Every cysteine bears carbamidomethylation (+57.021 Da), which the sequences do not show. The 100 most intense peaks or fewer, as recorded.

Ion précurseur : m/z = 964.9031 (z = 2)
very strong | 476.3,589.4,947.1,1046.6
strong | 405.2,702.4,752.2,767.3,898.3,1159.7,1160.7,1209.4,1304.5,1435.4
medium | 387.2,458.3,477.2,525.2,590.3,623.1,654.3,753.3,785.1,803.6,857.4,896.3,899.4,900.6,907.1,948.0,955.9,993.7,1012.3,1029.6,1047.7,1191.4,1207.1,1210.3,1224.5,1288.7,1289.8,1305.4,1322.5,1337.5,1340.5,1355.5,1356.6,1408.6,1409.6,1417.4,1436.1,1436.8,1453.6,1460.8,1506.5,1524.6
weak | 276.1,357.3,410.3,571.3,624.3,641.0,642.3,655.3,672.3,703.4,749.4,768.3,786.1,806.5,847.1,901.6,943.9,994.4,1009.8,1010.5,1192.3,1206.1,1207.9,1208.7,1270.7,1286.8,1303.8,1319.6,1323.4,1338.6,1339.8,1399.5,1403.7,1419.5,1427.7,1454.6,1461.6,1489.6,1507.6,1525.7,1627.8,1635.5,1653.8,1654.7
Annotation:
276.1 → y2 +EK
405.2 → y3 +E
476.3 → y4 +A
589.4 → y5 +L
702.4 → y6 +L
803.6 → y7 +T
1046.6 → y9 +EN
1159.7 → y10 +L
1288.7 → y11 +E
1403.7 → y12 +D
1460.8 → y13 +G
1627.8 → y14 +S(+79.97)
1012.3 → b9
1340.5 → b12 +NTL
1453.6 → b13 +L
1524.6 → b14 +A
1653.8 → b15 +E
458.3 → y4-H2O
1029.6 → y9-NH3
1270.7 → y11-H2O
623.1 → b6-H2O
672.3 → b7-H3PO4
752.2 → b7-H2O
994.4 → b9-H2O
1209.4 → b11-H2O
1322.5 → b12-H2O
900.6 → y8-NH3 or y16^2
955.9 → precursor-H2O^2
477.2 → y4+i
590.3 → y5+i
624.3 → b6-H2O+i
703.4 → y6+i
753.3 → b7-H2O+i
1047.7 → y9+i
1160.7 → y10+i
1210.3 → b11-H2O+i
1289.8 → y11+i
1323.4 → b12-H2O+i
1454.6 → b13+i
1461.6 → y13+i
1525.7 → b14+i
1654.7 → b15+i
Best candidate: EGDS(+79.97)GDELENTLLAEEK 99%
Modifications: phosphorylation on S4 | Formula: C75H122N19O38P | Theoretical neutral mass: 1927.7936 Da | Error: -1.0 ppm | Explained intensity: 50% | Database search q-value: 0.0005 | Residues whose order the peaks leave open: E1-D3, E16-K17

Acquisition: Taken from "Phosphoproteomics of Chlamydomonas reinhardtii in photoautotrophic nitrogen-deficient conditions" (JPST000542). Phosphopeptide-enriched digests of Chlamydomonas cells analysed by LC-MS/MS on an LTQ Orbitrap. Sample conditions: organism: Chlamydomonas reinhardtii; material: cells; genotype: wild type; medium: photoautotrophic, nitrogen-deficient, air with 5% CO2. Proteolytic enzyme: trypsin. MS/MS acquired on LTQ Orbitrap. Fragments were measured at unit resolution, so match them within 0.5 m/z.